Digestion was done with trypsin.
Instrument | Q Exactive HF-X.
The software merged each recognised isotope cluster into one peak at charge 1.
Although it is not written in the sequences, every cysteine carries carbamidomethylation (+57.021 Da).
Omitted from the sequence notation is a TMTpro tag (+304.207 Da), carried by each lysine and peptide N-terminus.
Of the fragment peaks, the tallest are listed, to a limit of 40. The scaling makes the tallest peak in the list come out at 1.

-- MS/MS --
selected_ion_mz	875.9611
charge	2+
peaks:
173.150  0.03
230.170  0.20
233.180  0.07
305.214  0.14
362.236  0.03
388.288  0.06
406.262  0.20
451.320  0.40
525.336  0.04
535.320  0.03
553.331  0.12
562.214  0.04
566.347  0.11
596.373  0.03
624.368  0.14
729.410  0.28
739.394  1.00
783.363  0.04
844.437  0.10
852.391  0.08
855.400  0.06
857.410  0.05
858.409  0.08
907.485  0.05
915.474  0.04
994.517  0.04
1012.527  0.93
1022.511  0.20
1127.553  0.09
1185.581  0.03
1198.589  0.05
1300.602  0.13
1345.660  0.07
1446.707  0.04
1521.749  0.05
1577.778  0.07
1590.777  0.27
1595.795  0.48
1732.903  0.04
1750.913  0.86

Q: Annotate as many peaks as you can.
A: 451.320 -> y1, 566.347 -> y2, 729.410 -> y3, 844.437 -> y4, 915.474 -> y5, 1012.527 -> y6, 1127.553 -> y7, 1198.589 -> y8, 1345.660 -> y9, 406.262 -> b1, 553.331 -> b2, 624.368 -> b3, 739.394 -> b4, 907.485 -> b6, 1022.511 -> b7, 1185.581 -> b8, 1300.602 -> b9, 994.517 -> y6-H2O, 535.320 -> b2-H2O, 525.336 -> a2, 596.373 -> a3, 1750.913 -> prec, 562.214 -> internal PADYD, 305.214 -> whole tag

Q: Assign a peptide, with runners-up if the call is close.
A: TFADPADYDK
Certainty: very strong, 99%

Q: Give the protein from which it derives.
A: Aconitate hydratase, mitochondrial (ACO2, A0A9F2KV47), residues 710 to 719.

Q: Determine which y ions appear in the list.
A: y1, y2, y3, y4, y5, y6, y7, y8 and y9.

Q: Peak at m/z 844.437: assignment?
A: m/z 844.437, ion y4, the last 4 residues (DYDK), charge 1+.

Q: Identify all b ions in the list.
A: b1, b2, b3, b4, b6, b7, b8 and b9.